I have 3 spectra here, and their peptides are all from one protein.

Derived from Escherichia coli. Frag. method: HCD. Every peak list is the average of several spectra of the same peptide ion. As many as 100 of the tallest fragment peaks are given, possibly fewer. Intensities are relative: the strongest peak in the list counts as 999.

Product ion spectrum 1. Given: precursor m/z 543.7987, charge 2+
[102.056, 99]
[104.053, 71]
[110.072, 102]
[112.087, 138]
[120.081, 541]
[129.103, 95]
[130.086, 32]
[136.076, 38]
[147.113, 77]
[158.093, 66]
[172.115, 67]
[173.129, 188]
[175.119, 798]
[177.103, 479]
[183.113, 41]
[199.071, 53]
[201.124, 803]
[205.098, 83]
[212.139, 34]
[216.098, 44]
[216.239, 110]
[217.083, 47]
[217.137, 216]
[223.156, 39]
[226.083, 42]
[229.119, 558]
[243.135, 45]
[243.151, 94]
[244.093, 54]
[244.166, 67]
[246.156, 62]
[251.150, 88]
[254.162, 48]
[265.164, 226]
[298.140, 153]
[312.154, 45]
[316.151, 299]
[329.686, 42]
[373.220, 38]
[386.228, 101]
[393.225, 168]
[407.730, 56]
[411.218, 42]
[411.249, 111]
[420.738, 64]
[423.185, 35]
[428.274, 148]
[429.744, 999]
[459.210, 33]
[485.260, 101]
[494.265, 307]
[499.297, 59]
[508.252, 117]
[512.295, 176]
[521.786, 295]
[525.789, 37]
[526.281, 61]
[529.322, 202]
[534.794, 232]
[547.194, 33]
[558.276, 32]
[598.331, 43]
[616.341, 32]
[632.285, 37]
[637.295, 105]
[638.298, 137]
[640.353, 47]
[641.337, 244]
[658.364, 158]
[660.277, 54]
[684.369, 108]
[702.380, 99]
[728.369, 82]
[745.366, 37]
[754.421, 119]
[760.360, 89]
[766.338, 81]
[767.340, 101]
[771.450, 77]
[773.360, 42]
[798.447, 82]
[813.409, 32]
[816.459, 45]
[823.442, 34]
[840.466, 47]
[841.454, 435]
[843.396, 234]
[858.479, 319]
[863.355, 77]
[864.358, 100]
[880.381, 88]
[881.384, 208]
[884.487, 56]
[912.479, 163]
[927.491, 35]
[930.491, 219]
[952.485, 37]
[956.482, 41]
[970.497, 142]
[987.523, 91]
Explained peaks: 175.119 y1 +R; 428.274 y3 +PR; 529.322 y4 +T; 265.164 y4++; 658.364 y5 +E; 329.686 y5++; 771.450 y6 +L; 386.228 y6++; 858.479 y7 +S; 429.744 y7++; 987.523 y8 +E; 494.265 y8++; 229.119 b2 +VE; 316.151 b3 +S; 558.276 b5 +LE; 912.479 b8 +TPR; 158.093 y1-NH3; 411.249 y3-NH3; 512.295 y4-NH3; 640.353 y5-H2O; 754.421 y6-NH3; 840.466 y7-H2O; 841.454 y7-NH3; 420.738 y7-H2O++; 970.497 y8-NH3; 485.260 y8-H2O++; 298.140 b3-H2O; 201.124 a2; 884.487 a8; 534.794 p-H2O++; 199.071 ES-H2O internal; 217.083 ES internal; 243.135 LE internal; 254.162 PR internal; 459.210 ESLE internal; 102.056 immonium E; 112.087 immonium R-NH3
Interpretation: VESLETPRR (99%)

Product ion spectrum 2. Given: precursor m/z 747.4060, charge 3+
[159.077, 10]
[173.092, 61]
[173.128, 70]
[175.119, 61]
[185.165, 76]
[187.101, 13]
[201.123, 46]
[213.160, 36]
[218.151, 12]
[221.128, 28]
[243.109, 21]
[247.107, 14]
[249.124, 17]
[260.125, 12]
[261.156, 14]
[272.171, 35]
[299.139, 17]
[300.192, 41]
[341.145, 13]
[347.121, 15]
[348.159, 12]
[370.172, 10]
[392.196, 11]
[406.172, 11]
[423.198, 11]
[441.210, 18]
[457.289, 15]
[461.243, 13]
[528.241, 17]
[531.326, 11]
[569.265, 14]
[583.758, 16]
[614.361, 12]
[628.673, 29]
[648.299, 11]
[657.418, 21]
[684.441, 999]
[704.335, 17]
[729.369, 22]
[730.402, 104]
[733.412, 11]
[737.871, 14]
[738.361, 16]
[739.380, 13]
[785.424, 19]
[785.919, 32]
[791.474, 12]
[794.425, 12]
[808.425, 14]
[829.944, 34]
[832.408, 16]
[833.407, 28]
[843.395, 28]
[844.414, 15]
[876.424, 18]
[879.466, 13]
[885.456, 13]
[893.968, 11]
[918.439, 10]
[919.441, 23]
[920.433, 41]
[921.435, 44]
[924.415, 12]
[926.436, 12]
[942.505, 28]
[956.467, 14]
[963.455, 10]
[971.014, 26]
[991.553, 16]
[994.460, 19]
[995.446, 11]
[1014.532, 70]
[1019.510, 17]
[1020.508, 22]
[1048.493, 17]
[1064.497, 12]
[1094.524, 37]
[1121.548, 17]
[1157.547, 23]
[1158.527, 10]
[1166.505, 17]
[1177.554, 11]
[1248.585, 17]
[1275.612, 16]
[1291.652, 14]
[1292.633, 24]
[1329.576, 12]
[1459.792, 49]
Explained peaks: 175.119 y1 +R; 531.326 y4 +EKV; 791.474 y6 +FI; 991.553 y8 +AE; 1459.792 y13; 730.402 y13++; 794.425 y14++ +Q; 829.944 y15++ +A; 893.968 y16++ +Q; 942.505 y17++ +P; 971.014 y18++ +G; 1014.532 y19++ +S; 213.160 b2 +VL; 300.192 b3 +S; 1121.548 b12; 785.424 y14-H2O++; 785.919 y14-NH3++; 885.456 y16-NH3++; 185.165 a2; 341.145 PAGD internal; 348.159 AEF internal; 370.172 SGPQ internal; 461.243 AEFI internal
Interpretation: VLSGPQAQPAGDKAEFIEKVR (99%)

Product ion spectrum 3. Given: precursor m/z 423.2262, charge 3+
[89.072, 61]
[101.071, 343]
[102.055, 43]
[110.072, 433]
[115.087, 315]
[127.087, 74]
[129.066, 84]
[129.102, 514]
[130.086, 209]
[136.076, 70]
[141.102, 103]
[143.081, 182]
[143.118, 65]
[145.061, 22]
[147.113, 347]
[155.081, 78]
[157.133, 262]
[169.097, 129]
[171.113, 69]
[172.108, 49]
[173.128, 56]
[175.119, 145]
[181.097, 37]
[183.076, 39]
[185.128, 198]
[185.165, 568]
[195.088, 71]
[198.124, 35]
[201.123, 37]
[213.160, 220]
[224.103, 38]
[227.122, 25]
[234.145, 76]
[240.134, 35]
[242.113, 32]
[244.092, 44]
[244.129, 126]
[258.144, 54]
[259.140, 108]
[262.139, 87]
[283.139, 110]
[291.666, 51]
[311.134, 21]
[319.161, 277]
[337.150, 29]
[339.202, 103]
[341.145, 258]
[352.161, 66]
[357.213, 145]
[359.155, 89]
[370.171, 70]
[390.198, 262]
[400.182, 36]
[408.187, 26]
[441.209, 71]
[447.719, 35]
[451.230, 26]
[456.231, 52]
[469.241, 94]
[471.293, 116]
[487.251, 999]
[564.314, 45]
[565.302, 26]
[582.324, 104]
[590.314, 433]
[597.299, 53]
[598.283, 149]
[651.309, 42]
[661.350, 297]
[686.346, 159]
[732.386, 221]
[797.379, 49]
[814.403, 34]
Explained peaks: 147.113 y1 +K; 262.139 y2 +D; 319.161 y3 +G; 390.198 y4 +A; 487.251 y5 +P; 244.129 y5++; 686.346 y7 +AQ; 814.403 y8 +Q; 456.231 y9++ +P; 213.160 b2 +VL; 357.213 b4 +SG; 582.324 b6 +PQ; 129.102 y1-H2O; 130.086 y1-NH3; 469.241 y5-H2O; 597.299 y6-H2O; 598.283 y6-NH3; 797.379 y8-NH3; 447.719 y9-NH3++; 339.202 b4-H2O; 564.314 b6-H2O; 565.302 b6-NH3; 185.165 a2; 127.087 GP-CO internal; 129.066 AG internal; 141.102 PA-CO internal; 145.061 SG internal; 155.081 GP internal; 169.097 PA internal; 173.128 LS-CO internal; 201.123 LS internal; 224.103 SGP-H2O internal; 240.134 LSG-H2O internal; 242.113 SGP internal; 244.092 AGD internal; 258.144 LSG internal; 283.139 GPQ internal; 341.145 PAGD internal; 370.171 SGPQ internal; 101.071 immonium Q
Interpretation: VLSGPQAQPAGDK (99%)

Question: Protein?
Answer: 6-phosphogluconate dehydrogenase, decarboxylating (gnd, P00350).

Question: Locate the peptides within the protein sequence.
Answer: VESLETPRR (61-69), VLSGPQAQPAGDK (302-314), VLSGPQAQPAGDKAEFIEKVR (302-322).

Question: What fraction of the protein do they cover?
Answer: The protein has 468 residues and they cover 30 of them (6%).